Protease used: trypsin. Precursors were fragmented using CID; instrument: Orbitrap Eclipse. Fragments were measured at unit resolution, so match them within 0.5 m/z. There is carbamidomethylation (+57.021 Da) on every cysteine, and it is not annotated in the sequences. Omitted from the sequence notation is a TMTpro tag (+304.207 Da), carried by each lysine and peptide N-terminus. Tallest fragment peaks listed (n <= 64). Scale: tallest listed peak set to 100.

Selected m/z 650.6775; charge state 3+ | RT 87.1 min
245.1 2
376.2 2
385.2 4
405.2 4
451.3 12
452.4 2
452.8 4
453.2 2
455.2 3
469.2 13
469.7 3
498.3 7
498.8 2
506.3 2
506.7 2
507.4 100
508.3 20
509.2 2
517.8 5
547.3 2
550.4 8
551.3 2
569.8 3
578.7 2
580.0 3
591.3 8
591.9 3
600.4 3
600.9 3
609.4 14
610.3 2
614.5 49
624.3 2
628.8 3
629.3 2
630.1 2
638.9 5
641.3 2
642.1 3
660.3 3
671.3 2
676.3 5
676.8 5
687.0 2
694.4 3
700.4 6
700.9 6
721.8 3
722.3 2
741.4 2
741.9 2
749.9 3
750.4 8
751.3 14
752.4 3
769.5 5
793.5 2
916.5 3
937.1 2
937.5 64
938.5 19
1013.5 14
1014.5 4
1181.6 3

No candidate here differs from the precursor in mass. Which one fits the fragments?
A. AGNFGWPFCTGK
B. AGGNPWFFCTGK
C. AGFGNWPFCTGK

Which one? A, AGNFGWPFCTGK. Matched b and y ions by option: 16 for A, 9 for B and 14 for C.

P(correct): 0.99
Interpreted peaks: 376.2 (b(1)) | 385.2 (y(4)(2+)) | 405.2 (a(2)) | 451.3 (y(1)) | 452.4 (y(1) 13C) | 469.2 (b(6)(2+)) | 507.4 (y(6)(2+)) | 508.3 (y(2)) | 509.2 (y(2) 13C) | 517.8 (b(7)(2+)) | 547.3 (b(3)) | 600.4 (y(7)(2+)) | 609.4 (y(3)) | 610.3 (y(3) 13C) | 628.8 (y(8)(2+)) | 676.3 (b(4)-18) | 694.4 (b(4)) | 721.8 (b(10)(2+)) | 750.4 (b(11)(2+) or y(10)-18(2+)) | 751.3 (b(5) or y(4)-18) | 769.5 (y(4)) | 916.5 (y(5)) | 937.5 (b(6)) | 938.5 (b(6) 13C) | 1013.5 (y(6)) | 1014.5 (y(6) 13C) | 1181.6 (b(8))